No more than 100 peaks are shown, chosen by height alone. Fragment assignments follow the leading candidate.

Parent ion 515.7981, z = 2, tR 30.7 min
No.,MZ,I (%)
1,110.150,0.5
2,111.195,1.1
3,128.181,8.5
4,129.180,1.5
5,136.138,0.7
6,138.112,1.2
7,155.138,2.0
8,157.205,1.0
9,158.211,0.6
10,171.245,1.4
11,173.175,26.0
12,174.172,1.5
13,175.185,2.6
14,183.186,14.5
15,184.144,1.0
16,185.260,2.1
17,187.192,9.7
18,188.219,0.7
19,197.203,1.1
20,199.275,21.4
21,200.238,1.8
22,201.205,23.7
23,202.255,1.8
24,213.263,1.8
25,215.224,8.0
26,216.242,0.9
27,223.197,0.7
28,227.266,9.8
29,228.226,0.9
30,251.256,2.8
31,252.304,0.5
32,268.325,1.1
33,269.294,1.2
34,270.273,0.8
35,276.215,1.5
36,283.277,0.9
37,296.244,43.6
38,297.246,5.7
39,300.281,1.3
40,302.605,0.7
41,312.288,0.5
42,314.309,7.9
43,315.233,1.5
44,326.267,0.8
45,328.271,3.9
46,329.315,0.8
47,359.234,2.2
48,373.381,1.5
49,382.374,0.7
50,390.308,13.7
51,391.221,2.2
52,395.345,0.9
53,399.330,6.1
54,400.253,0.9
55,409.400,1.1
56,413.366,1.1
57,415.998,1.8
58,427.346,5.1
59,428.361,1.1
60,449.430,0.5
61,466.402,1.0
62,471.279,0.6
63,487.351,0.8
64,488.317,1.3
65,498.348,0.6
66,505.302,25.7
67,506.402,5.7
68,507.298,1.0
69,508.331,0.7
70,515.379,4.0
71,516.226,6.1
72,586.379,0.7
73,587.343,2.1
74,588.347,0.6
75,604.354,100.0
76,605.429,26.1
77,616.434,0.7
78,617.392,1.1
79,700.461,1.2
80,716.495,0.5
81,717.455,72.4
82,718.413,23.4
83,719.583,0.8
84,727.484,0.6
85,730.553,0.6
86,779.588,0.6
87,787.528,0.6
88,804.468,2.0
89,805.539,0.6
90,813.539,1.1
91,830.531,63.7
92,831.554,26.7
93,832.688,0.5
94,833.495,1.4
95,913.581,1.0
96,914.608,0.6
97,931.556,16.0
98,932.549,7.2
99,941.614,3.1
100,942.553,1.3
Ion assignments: -
Top candidate: VTLIVDNTR
Confidence in the match: weak
Other possibilities: none close
Precursor neutral mass: 1029.582 Da

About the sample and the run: Experimental condition: run type: standard. Fragmentation type: HCD. No biological sample was used; the peptides were synthesised.